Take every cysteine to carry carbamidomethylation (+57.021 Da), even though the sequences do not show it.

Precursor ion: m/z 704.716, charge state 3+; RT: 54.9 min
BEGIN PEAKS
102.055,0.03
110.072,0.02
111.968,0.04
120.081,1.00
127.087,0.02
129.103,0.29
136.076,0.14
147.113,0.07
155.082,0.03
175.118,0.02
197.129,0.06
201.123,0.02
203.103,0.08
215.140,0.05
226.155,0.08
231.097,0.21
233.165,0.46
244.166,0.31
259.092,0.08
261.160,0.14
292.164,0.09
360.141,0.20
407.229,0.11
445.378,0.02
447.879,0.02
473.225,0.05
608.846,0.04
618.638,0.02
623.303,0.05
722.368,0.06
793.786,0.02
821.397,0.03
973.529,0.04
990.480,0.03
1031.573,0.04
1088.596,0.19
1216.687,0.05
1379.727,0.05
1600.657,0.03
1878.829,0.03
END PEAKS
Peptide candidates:
  FLTEEIYKGPVIVTDYPK - 99%
Molecular formula: C101H154N20O29
Monoisotopic mass: 2111.1191 Da
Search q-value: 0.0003
Assignments:
BEGIN PEAKS
102.055,0.03 = imm(E)
110.072,0.02 = unassigned
111.968,0.04 = unassigned
120.081,1.00 = imm(F)
127.087,0.02 = int(GP-CO)
129.103,0.29 = y1-H2O
136.076,0.14 = imm(Y)
147.113,0.07 = y1
155.082,0.03 = int(GP)
175.118,0.02 = unassigned
197.129,0.06 = int(PV)
201.123,0.02 = int(VT)
203.103,0.08 = int(TE-CO)
215.140,0.05 = int(LT)
226.155,0.08 = y2-H2O
231.097,0.21 = int(TE)
233.165,0.46 = a2
244.166,0.31 = y2
259.092,0.08 = int(EE)
261.160,0.14 = b2
292.164,0.09 = int(YK)
360.141,0.20 = int(TEE)
407.229,0.11 = y3
445.378,0.02 = unassigned
447.879,0.02 = unassigned
473.225,0.05 = int(LTEE)
608.846,0.04 = y11++
618.638,0.02 = unassigned
623.303,0.05 = y5
722.368,0.06 = y6
793.786,0.02 = unassigned
821.397,0.03 = unassigned
973.529,0.04 = unassigned
990.480,0.03 = unassigned
1031.573,0.04 = y9
1088.596,0.19 = y10
1216.687,0.05 = y11
1379.727,0.05 = unassigned
1600.657,0.03 = unassigned
1878.829,0.03 = unassigned
END PEAKS

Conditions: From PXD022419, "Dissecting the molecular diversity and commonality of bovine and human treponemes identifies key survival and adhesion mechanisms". Conditions of this sample: organism: Treponema pedis; material: cell pellet. Protease for the digest: trypsin. Instrument for these spectra: Q Exactive.